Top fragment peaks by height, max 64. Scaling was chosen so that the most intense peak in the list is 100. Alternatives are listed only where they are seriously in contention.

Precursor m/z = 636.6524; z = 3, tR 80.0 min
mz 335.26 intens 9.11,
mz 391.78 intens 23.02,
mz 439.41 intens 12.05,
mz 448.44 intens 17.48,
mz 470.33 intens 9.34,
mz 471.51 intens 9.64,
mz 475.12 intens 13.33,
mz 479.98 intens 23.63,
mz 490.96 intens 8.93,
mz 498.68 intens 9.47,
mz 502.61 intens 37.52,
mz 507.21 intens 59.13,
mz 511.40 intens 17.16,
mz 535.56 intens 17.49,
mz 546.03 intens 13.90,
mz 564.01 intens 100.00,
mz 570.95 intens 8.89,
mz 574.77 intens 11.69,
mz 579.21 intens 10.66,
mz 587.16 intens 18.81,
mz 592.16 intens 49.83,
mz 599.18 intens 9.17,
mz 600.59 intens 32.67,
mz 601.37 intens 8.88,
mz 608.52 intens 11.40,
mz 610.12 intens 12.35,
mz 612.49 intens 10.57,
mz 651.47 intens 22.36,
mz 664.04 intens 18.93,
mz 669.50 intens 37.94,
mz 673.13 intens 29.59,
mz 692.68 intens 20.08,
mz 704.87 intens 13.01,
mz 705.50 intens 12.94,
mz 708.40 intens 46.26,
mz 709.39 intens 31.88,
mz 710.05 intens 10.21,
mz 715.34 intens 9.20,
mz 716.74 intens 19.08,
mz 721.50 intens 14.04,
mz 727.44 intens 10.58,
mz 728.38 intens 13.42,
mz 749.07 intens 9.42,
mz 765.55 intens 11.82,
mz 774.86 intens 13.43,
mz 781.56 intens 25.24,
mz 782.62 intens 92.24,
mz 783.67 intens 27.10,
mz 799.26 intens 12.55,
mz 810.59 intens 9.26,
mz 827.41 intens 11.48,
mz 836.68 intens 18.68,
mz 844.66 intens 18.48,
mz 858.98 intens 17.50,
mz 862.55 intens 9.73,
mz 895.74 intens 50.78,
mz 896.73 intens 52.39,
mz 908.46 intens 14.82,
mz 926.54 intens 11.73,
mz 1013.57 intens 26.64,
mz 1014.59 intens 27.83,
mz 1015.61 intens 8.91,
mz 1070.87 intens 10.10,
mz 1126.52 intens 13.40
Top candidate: RLTLQGIISW[Dioxidation]GSGC[Carbamidomethyl]GDR
Estimated probability: 85%
Alternative assignments: none
Modified residues: dioxidation on W10 and carbamidomethylation on C14
Error: +1.8 ppm
Share of listed intensity explained: 46%
Cleavages seen: 8 of 16
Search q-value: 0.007
Protein match: Coagulation factor XII (F12, P00748)
Residues: 577-593
Organism: Homo sapiens
Observed mass: 1906.935 Da
Fragment ions: 564.01 y10++, 782.62 b7, 507.21 y4 or y9++, 895.74 b8, 592.16 b10-H2O++, 708.40 y7, 669.50 b6, 673.13 b12++, 783.67 b7 iso1, 1013.57 y9, 781.56 b14++, 651.47 y6 or b6-H2O, 448.44 b8++, 1126.52 y10, 765.55 b7-NH3, 926.54 y8, 612.49 b5

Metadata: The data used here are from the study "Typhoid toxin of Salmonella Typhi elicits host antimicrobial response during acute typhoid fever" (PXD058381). The biological material was derived from Homo sapiens. Experimental condition: material: blood plasma, immunodepleted of 14 abundant proteins. Digestion protease: trypsin. The peptide ions were fragmented by CID; the mass spectrometer was LTQ Orbitrap Elite. Fragment masses are of low resolution, good to about 0.5 m/z.